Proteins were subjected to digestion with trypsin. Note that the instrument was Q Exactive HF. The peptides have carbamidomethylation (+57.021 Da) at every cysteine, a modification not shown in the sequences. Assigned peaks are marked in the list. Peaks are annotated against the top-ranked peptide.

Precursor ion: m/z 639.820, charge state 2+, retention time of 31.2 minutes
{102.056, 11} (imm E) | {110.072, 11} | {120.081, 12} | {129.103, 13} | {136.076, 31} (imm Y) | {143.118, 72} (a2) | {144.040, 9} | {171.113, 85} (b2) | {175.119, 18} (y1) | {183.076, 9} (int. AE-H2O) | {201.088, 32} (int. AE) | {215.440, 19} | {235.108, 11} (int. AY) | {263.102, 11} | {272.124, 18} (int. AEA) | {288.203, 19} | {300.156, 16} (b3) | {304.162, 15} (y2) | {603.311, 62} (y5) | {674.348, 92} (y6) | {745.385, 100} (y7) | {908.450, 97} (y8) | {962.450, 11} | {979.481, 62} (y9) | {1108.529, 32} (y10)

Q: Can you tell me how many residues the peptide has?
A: It has 12 residues.

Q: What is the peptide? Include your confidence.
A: VAEAYAAGLEER - 99%

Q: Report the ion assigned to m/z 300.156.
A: m/z 300.156 is labelled b3, which refers to the first 3 residues (VAE), charge 1+.

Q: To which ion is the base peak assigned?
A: The signal at m/z 745.385 corresponds to y7, namely the last 7 residues (AAGLEER), charge 1+.